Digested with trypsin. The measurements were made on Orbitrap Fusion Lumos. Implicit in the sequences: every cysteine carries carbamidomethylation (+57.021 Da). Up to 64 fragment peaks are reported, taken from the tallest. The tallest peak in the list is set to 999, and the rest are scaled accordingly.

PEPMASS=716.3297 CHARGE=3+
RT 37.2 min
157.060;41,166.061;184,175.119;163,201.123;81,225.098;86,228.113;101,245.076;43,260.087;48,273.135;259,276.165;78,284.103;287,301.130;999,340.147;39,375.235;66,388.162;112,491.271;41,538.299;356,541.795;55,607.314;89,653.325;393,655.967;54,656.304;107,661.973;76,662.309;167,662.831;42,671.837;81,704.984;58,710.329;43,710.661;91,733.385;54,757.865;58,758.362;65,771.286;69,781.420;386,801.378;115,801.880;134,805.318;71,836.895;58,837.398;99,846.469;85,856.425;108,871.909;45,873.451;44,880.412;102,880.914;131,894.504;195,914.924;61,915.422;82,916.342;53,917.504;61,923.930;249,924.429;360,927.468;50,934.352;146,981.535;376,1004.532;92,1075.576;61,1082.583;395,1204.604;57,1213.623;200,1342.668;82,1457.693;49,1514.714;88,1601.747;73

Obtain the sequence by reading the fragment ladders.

The 3+ precursor ion, m/z 716.3297, has neutral mass 2145.967 Da.

y series from the C-terminal end, starting value H2O + H+ (19.018):
y1 175.119: +156.101 = R
y2 276.165: +101.046 = T
y3 375.235: +99.070 = V
y4 538.299: +163.064 = Y
y5 653.325: +115.026 = D
y6 781.420: +128.095 = K
y7 894.504: +113.084 = L/I
y8 981.535: +87.031 = S
y9 1082.583: +101.048 = T
y10 1213.623: +131.040 = M
y11 1342.668: +129.045 = E
y12 1457.693: +115.025 = D
y13 1514.714: +57.021 = G
y14 1601.747: +87.033 = S
Taking the last y ion from MH+ leaves 545.23 = a gap that this step does not resolve

From the N-terminus, the b series, with one proton (1.007) as its origin:
b2 301.130: +300.123 = possibly H + Y, or N + W (order not shown)
b3 388.162: +87.032 = S
b? 805.318: +417.156 = a gap that this step does not resolve
b? 934.352: +129.034 = E

From b 388.162, y 1601.747 and the neutral mass: 158.07 = possibly A + S, or G + T (order not shown)

Sequence with mass gaps: {300.123}S{158.07}SGDEMTSLKDYVTR. Read L as L or I.

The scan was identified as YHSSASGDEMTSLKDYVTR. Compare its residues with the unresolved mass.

- YH: calculated 300.122, observed 300.123
- SA: calculated 158.069, observed 158.07
Calculated mass 2145.964 Da; observed 2145.967 Da.

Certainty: near certain, 99%
Peak labels: b2 at 301.130; y9 at 1082.583; y5 at 653.325; y6 at 781.420; y8 at 981.535; y17^2+i at 924.429; y4 at 538.299; a2 at 273.135; y17^2 at 923.930; y10 at 1213.623; y7 at 894.504; y18^3+i at 662.309; y1 at 175.119; b9 at 934.352; y14^2+i at 801.880; y16^2+i at 880.914; y14^2 at 801.378; b3 at 388.162; y16^2 at 880.412; y15^2+i at 837.398; prec-H2O^3+i at 710.661; y10^2 at 607.314; y13 at 1514.714; HS internal at 225.098; y17-NH3^2 at 915.422; y11 at 1342.668; y11^2 at 671.837; SL internal at 201.123; y2 at 276.165; y18^3 at 661.973; y14 at 1601.747; b8 at 805.318; y3 at 375.235; y13^2+i at 758.362; y17-H2O^2 at 914.924; y15^2 at 836.895; y13^2 at 757.865; y9^2 at 541.795; b9-H2O at 916.342; y12 at 1457.693; SGD internal at 260.087; prec-H2O^3 at 710.329; DE internal at 245.076; y11-H2O^2 at 662.831; y8^2 at 491.271